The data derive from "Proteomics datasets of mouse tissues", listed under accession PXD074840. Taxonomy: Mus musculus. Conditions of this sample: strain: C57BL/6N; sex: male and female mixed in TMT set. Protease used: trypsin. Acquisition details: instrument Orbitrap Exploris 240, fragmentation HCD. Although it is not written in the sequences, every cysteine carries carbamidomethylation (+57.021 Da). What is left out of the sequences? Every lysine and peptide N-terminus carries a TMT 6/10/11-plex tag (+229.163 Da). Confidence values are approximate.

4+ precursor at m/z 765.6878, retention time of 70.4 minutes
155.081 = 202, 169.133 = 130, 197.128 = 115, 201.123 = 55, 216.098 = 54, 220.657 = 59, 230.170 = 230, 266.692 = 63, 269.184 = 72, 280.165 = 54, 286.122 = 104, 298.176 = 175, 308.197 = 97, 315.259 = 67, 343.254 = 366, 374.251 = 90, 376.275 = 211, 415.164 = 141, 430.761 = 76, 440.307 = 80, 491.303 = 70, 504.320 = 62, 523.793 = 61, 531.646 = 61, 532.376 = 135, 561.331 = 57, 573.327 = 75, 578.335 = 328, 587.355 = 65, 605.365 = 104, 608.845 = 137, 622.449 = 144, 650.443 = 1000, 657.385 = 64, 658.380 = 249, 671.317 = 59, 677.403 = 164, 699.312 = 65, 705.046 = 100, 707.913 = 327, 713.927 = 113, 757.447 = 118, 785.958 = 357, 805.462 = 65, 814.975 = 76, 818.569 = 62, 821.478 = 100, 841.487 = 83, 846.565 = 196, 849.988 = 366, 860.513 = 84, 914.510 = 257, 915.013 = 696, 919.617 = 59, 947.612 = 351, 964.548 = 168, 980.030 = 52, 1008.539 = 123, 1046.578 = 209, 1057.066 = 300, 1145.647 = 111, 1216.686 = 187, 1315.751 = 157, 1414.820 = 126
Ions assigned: 376.275: y1, 532.376: y2, 266.692: y2^2+, 860.513: y6, 430.761: y6^2+, 1046.578: y8, 523.793: y8^2+, 1145.647: y9, 573.327: y9^2+, 1216.686: y10, 608.845: y10^2+, 1315.751: y11, 658.380: y11^2+, 1414.820: y12, 707.913: y12^2+, 757.447: y13^2+, 785.958: y14^2+, 821.478: y15^2+, 849.988: y16^2+, 914.510: y17^2+, 980.030: y18^2+, 1008.539: y19^2+, 1057.066: y20^2+, 705.046: y20^3+, 343.254: b1, 440.307: b2, 650.443: b4, 846.565: b6, 947.612: b7, 315.259: a1, 622.449: a4, 818.569: a6, 919.617: a7, 155.081: internal PG, 169.133: internal PV-CO, 197.128: internal PV, 201.123: internal VT, 280.165: internal PVT-H2O, 286.122: internal PGM, 298.176: internal PVT, 308.197: internal PPL, 415.164: internal PGME, 504.320: internal PPLPV, 605.365: internal PPLPVT, 230.170: cleaved tag
Best match: LPPLPVTPGMEGAGVVVAVGEGVGDRK (confidence 0.99)
Modifications: only the fixed ones; Share of listed intensity explained: 76%; Bond coverage: 20 of 26; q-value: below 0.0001; Species: Mus musculus